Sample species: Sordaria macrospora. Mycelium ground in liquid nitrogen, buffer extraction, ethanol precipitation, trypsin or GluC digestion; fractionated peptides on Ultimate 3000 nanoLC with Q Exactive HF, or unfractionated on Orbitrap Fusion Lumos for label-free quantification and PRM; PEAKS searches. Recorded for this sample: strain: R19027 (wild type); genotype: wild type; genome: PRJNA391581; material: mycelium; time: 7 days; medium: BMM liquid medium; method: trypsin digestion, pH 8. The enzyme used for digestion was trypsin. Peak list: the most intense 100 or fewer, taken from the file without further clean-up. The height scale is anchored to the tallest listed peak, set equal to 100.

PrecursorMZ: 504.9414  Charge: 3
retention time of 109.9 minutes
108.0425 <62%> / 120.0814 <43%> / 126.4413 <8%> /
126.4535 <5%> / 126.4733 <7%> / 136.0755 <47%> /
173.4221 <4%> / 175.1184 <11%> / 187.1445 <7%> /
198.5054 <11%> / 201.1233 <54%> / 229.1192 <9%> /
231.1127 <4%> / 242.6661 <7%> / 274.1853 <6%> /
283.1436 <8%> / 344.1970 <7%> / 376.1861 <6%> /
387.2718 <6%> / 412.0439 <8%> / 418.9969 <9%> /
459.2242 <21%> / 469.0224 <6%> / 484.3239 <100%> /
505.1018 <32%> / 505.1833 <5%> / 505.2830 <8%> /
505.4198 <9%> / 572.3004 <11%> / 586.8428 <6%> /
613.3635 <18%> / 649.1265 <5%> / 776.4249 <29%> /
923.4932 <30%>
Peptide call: DLFTIFYEPLVR, probability 0.99
Formula: C74H109N15O19; Calculated mass: 1511.8024 Da; Intensity explained: 65%; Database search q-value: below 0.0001; Taxon: Sordaria macrospora
Fragment matches:
y1: 175.1184
y2: 274.1853
y3: 387.2718
y4: 484.3239
y4(2+): 242.6661
y5: 613.3635
y6: 776.4249
y7: 923.4932
b2: 229.1192
b3: 376.1861
b4-H2O: 459.2242
b5-H2O: 572.3004
a2: 201.1233
imm F: 120.0814
imm Y: 136.0755